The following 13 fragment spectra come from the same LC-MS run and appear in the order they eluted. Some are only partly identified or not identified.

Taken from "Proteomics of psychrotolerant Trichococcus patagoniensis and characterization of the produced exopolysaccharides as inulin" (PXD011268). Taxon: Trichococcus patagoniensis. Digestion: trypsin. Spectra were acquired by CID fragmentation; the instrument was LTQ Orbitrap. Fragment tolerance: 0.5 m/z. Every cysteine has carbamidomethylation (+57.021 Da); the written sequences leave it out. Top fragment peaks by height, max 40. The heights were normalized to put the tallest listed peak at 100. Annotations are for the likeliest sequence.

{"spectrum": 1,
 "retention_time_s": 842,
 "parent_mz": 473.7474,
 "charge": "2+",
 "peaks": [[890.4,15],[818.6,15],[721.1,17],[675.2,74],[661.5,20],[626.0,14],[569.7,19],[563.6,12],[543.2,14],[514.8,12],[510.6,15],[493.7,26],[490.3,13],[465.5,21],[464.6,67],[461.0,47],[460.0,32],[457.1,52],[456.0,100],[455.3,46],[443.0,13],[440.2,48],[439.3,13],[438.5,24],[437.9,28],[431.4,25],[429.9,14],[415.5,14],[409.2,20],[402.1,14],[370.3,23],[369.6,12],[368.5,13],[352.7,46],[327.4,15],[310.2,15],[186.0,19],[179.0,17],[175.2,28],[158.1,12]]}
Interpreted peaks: no ion series assigned
Possible peptides: unidentified

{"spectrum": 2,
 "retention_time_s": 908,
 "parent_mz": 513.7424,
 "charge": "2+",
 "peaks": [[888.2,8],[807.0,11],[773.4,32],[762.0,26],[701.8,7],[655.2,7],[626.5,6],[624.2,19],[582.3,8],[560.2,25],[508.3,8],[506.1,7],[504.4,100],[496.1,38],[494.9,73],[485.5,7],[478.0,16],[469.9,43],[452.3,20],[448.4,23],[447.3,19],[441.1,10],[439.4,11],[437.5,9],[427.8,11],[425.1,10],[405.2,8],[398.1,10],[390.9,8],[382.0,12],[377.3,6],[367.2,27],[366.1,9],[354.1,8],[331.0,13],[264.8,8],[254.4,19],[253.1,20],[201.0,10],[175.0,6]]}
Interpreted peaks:
- 175.0: y1
- 331.0: y5^2
- 762.0: y6
- 264.8: b2
- 366.1: b3
- 494.9: b4
- 624.2: b5
- 504.4: prec-H2O^2
Possible peptides:
1. TYTEEDIR | probable
Modifications: none
Bonds covered: 5 of 7
Source protein: Formate acetyltransferase (C8U37_10680, A0A2T5IM95)
Residues whose order the peaks leave open: T1-Y2, D6-I7

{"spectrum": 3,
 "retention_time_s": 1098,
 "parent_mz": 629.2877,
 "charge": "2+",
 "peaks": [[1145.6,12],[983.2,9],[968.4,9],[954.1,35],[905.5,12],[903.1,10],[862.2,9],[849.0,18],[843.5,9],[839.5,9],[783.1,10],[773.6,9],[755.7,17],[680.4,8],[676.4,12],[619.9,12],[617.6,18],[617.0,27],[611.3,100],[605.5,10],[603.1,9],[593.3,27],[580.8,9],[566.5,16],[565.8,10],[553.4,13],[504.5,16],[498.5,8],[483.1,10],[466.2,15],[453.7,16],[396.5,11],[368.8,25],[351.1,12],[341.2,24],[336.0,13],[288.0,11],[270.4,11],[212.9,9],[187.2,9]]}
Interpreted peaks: no ion series assigned
Possible peptides: no confident match

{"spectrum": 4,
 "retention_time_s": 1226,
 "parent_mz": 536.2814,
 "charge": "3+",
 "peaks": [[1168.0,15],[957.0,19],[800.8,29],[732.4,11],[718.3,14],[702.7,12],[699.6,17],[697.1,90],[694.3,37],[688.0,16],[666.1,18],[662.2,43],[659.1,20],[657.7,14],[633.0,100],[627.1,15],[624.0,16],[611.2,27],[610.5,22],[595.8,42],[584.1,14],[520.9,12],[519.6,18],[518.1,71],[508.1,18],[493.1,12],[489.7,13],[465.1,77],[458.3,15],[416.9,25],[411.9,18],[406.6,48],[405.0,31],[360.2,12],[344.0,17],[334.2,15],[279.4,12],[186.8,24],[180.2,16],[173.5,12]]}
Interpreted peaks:
- 611.2: y4
- 519.6: y8^2
- 584.1: y9^2
- 633.0: y10^2
- 697.1: y11^2
- 465.1: y11^3
- 624.0: y10-H2O^2
- 688.0: y11-H2O^2
- 489.7: b9-H2O^2
Possible peptides:
1. TLKPEKEGLFCER | probable
Modifications: only the fixed ones
Bonds covered: 5 of 12
Source protein: DNA-directed RNA polymerase subunit beta' (rpoC, A0A2T5IJC0)
Residues whose order the peaks leave open: T1-L2, K6-L9, F10-R13

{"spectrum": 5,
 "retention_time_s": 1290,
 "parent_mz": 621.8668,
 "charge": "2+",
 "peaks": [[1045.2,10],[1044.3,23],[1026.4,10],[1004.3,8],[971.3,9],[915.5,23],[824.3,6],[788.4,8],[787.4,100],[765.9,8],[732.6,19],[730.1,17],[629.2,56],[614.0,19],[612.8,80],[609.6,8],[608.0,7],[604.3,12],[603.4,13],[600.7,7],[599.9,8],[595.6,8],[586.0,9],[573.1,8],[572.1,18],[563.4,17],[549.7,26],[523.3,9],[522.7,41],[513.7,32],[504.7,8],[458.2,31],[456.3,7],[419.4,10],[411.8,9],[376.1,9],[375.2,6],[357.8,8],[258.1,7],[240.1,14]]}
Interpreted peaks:
- 629.2: y5
- 730.1: y6
- 787.4: y7
- 915.5: y8
- 458.2: y8^2
- 1044.3: y9
- 522.7: y9^2
- 456.3: b4
- 824.3: b8
- 971.3: b9
- 513.7: y9-H2O^2
- 563.4: y10-H2O^2
- 612.8: prec-H2O^2
- 788.4: y7 13C
- 1045.2: y9 13C
Possible peptides:
1. VVEKGTPIFPR | confident
Modifications: none
Bonds covered: 7 of 10
Source protein: Methionine--tRNA ligase (metG, A0A2T5IPC9)
Residues whose order the peaks leave open: P7-I8, P10-R11

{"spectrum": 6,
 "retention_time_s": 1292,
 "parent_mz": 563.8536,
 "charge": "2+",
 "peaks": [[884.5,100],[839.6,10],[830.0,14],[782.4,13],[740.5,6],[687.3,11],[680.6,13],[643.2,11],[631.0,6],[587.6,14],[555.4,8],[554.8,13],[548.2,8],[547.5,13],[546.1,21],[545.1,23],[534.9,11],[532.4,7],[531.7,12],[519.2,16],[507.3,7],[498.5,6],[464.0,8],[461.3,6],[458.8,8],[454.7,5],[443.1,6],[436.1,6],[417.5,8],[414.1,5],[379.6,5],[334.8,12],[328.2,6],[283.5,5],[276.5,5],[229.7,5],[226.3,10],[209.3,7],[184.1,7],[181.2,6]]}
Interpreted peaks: no ion series assigned
Possible peptides: unknown

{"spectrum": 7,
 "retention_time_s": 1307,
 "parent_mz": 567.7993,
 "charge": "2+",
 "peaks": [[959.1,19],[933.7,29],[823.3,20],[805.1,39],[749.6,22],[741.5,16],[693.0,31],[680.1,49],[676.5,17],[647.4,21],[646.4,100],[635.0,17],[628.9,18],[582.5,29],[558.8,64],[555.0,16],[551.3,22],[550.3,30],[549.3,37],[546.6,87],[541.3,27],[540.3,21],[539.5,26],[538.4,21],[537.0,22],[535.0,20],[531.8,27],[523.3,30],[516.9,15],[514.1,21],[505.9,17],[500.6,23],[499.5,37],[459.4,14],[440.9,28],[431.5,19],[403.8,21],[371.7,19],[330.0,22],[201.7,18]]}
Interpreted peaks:
- 676.5: y6
- 805.1: y7
- 330.0: b4
- 823.3: b9-H2O
- 558.8: prec-H2O^2
Possible peptides:
1. NSGAEGLLVM(+15.99)K | probable
Modifications: oxidation on M10
Bonds covered: 2 of 10
Source protein: DhaL domain-containing protein (C8U37_1079, A0A2T5ILD7)
Residues whose order the peaks leave open: N1-A4, G6-K11

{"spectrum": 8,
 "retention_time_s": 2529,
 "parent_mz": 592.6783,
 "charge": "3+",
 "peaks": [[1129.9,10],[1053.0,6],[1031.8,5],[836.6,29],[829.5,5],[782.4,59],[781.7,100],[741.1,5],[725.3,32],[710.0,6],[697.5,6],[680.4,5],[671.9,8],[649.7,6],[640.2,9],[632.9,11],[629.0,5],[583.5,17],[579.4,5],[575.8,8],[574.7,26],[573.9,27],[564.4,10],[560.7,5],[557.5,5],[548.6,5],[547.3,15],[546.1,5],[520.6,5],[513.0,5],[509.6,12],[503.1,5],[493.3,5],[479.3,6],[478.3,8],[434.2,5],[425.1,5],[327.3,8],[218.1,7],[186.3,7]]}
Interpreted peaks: no ion series assigned
Possible peptides: no confident match

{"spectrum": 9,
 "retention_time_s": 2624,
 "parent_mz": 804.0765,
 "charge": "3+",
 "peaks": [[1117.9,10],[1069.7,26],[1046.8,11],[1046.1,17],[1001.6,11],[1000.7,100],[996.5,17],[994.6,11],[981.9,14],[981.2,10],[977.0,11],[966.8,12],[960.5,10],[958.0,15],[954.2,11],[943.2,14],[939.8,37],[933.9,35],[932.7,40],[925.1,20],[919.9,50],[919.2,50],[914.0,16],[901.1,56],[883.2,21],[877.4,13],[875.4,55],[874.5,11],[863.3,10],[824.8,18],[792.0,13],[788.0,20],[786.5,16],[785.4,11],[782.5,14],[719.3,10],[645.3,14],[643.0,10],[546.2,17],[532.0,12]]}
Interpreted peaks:
- 546.2: y5
- 645.3: y6
- 875.4: y16^2
- 939.8: y17^2
- 996.5: y18^2
- 874.5: b16-H2O^2
Possible peptides:
1. GTIFIEPGVEIYEGM(+15.99)IVGENAR | probable
Modifications: oxidation on M15
Bonds covered: 5 of 21
Source protein: Large ribosomal subunit assembly factor BipA (bipA, A0A2T5IRC9)
Residues whose order the peaks leave open: G1-F4, P7-I16, G18-R22

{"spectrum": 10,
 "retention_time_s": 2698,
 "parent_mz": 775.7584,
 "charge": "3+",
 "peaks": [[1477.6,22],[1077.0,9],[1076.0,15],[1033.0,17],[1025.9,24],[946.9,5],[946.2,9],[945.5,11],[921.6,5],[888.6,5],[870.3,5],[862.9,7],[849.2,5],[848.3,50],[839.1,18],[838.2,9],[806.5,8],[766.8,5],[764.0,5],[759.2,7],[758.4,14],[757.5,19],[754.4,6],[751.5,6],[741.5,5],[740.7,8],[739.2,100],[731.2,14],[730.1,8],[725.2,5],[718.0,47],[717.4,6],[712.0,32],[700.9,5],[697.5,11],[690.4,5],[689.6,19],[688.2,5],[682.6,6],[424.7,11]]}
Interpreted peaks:
- 751.5: y6
- 848.3: y7
- 424.7: y7^2
- 806.5: y13^2
- 862.9: y14^2
- 1033.0: y17^2
- 870.3: b7
- 690.4: b11^2
- 1477.6: b12
- 739.2: b12^2
- 1076.0: b18^2
- 697.5: b6-NH3
- 731.2: b12-NH3^2
- 849.2: y7 13C
Possible peptides:
1. LM(+15.99)INLLRPTYFVPVQGEYR | probable
Modifications: oxidation on M2
Bonds covered: 8 of 18
Source protein: Ribonuclease J (rnj, A0A2T5IRE2)
Residues whose order the peaks leave open: L1-M2, I3-L5, P8-F11, V14-Y18

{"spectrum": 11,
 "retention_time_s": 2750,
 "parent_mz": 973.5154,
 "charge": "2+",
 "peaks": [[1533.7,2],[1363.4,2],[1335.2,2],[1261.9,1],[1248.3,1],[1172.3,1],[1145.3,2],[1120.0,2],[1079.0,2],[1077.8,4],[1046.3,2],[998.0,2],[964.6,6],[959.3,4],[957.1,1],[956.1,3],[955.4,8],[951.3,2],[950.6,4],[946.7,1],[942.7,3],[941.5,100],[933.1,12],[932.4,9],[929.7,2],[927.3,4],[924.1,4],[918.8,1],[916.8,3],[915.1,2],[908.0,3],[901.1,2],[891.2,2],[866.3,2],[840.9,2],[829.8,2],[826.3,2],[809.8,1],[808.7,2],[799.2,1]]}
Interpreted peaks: no ion series assigned
Possible peptides: no reliable match

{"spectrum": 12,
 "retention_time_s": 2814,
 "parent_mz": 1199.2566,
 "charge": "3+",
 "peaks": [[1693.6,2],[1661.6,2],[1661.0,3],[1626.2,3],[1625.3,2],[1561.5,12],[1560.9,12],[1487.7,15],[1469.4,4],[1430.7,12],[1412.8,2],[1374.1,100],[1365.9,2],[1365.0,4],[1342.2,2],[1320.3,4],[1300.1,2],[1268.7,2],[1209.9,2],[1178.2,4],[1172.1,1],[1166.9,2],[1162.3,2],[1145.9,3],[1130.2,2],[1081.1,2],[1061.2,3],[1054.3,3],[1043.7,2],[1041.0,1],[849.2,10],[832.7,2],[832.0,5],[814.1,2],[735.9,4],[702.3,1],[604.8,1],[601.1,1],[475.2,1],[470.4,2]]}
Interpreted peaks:
- 1054.3: y11
- 1061.2: y21^2
- 1145.9: y23^2
- 1374.1: y27^2
- 1430.7: y28^2
- 1487.7: y29^2
- 1561.5: y30^2
- 1626.2: y31^2
- 1661.0: y32^2
- 735.9: b6
- 849.2: b7
- 1300.1: b24^2
- 1469.4: b27^2
- 1365.0: y27-H2O^2
Possible peptides:
1. NCAEFNIPLMDIGTANQGIVHM(+15.99)VGPELGATQPGK | likely
2. NCAEFNIPLM(+15.99)DIGTANQGIVHMVGPELGATQPGK | unlikely
Source protein: 3-isopropylmalate dehydratase large subunit (leuC, A0A2T5IAZ2)

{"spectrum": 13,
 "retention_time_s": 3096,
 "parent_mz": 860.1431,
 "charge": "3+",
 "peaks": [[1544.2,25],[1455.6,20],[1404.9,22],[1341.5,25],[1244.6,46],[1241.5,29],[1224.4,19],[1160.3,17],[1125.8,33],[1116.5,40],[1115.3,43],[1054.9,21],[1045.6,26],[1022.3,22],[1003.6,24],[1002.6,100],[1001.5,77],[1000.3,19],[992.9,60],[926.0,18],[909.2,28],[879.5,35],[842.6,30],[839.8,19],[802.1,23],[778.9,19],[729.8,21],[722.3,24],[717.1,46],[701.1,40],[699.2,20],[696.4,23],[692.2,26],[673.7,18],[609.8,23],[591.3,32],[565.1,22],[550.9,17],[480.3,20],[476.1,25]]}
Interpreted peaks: no ion series assigned
Possible peptides: none found